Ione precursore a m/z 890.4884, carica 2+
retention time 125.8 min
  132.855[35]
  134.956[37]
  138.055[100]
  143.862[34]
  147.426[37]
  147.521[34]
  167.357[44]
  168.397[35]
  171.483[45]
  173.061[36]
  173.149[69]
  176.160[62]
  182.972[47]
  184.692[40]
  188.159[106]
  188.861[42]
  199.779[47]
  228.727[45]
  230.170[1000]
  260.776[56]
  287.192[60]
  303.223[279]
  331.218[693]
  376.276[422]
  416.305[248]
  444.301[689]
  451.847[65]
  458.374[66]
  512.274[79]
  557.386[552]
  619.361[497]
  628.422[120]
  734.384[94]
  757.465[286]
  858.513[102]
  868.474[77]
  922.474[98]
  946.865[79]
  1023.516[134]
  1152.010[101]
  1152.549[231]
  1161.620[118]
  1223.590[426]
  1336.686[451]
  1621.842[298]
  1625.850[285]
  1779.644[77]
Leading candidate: [+229.1629]-TILAETTSDNEK[+229.1629]
Probability correct: 99%
PTMs: a TMT 6/10/11-plex tag on the N-terminus and a TMT 6/10/11-plex tag on K12
Chemical formula: C70[13C]8H132N16[15N]2O28
Calculated monoisotopic mass: 1778.9668 Da
Bonds covered: 9 of 11
Source protein: Mucin-13 (MUC13, Q9H3R2)
Taxon: Homo sapiens
Precursor neutral mass: 1778.962 Da
Residues the ladder does not order: T7-S8, N10-E11
Peak assignments: 230.170: tag ion, 303.223: a1, 331.218: b1, 376.276: y1, 416.305: a2, 444.301: b2, 557.386: b3, 619.361: y3, 628.422: b4, 734.384: y4, 757.465: b5, 858.513: b6, 922.474: y6, 1023.516: y7, 1152.549: y8, 1161.620: b9, 1223.590: y9, 1336.686: y10

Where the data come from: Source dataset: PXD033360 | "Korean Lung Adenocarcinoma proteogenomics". Sampled organism(s): Homo sapiens. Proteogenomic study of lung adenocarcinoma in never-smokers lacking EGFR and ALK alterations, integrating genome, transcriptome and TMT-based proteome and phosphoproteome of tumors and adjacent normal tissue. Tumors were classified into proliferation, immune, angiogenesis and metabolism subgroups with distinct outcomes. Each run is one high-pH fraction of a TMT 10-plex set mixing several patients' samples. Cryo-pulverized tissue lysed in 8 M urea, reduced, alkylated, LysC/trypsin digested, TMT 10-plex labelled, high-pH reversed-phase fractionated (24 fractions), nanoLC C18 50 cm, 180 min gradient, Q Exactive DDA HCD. Experimental condition: material: lung tissue; clinical group: never-smoker lung adenocarcinoma without EGFR or ALK alteration; extract: tryptic peptides, high-pH reversed-phase fraction, global proteome; fraction: 10. Cleavage enzyme: trypsin. The spectra come from Q Exactive, and fragmentation was by HCD.